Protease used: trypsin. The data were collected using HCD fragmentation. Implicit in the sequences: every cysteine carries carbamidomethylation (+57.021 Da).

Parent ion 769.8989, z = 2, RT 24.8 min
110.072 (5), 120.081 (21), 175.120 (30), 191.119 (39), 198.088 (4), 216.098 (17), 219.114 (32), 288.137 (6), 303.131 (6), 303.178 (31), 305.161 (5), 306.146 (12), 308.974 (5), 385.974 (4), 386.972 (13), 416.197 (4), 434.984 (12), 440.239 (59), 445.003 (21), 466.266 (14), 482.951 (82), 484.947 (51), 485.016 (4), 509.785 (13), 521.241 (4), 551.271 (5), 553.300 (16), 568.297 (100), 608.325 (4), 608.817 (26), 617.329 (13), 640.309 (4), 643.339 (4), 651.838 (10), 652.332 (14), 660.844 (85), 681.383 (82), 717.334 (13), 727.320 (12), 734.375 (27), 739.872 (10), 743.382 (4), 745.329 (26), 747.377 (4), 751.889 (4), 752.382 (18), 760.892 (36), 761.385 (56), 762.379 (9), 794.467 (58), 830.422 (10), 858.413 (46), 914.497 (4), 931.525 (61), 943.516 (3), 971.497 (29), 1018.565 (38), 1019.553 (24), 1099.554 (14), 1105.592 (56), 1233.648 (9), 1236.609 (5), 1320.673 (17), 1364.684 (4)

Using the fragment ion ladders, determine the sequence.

The precursor has m/z 769.8989 and charge 2+, which gives a neutral mass of 1537.783 Da.

Starting from water plus a proton (19.018), the y series reads from the C-terminus:
y1 175.120: +156.102 = R
y2 303.178: +128.058 = Q
y3 440.239: +137.061 = H
y4 568.297: +128.058 = Q
y5 681.383: +113.086 = L/I
y6 794.467: +113.084 = L/I
y7 931.525: +137.058 = H
y8 1018.565: +87.040 = S
y9 1105.592: +87.027 = S
y10 1233.648: +128.056 = Q
y11 1320.673: +87.025 = S
The whole peptide (MH+) lies 218.12 above the last y ion, matching possibly A + F (order not shown)

b ladder as read from the N-terminus, with a proton (1.007) as the base:
b2 219.114: +218.107 = possibly A + F (order not shown)
b3 306.146: +87.032 = S
b5 521.241: +215.095 = possibly N + T, or Q + S (order not shown)
b7 745.329: +224.088 = possibly H + S (order not shown)
b8 858.413: +113.084 = L/I
b9 971.497: +113.084 = L/I
b10 1099.554: +128.057 = Q
b11 1236.609: +137.055 = H
b12 1364.684: +128.075 = Q
The last b ion falls 156.10 short of MH+ minus water, which corresponds to R

From these steps alone: [gap 218.107]SQSSHLLQHQR. L is written for L/I.

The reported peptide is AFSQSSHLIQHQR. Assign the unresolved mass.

218.107 = AF (calculated 218.106)
Its calculated mass is 1537.775 Da, and the precursor gives 1537.783.

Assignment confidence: almost certain, 99%
Annotation: 110.072 [imm. H]; 120.081 [imm. F]; 175.120 [y1]; 191.119 [a2]; 198.088 [int(SQ-H2O)]; 216.098 [int(SQ)]; 219.114 [b2]; 288.137 [b3-H2O]; 303.131 [int(SQS)]; 303.178 [y2]; 306.146 [b3]; 416.197 [b4-H2O]; 440.239 [y3]; 466.266 [y7^2+]; 509.785 [y8^2+]; 521.241 [b5]; 551.271 [y4-NH3]; 553.300 [y9^2+]; 568.297 [y4]; 608.325 [y10-H2O^2+]; 608.817 [y10-NH3^2+]; 617.329 [y10^2+]; 651.838 [y11-H2O^2+]; 652.332 [y11-NH3^2+]; 660.844 [y11^2+]; 681.383 [y5]; 717.334 [a7]; 727.320 [b7-H2O]; 734.375 [y12^2+]; 745.329 [b7]; 760.892 [precursor-H2O^2+]; 761.385 [precursor-NH3^2+]; 794.467 [y6]; 830.422 [a8]; 858.413 [b8]; 914.497 [y7-NH3]; 931.525 [y7]; 971.497 [b9]; 1018.565 [y8]; 1099.554 [b10]; 1105.592 [y9]; 1233.648 [y10]; 1236.609 [b11]; 1320.673 [y11]; 1364.684 [b12]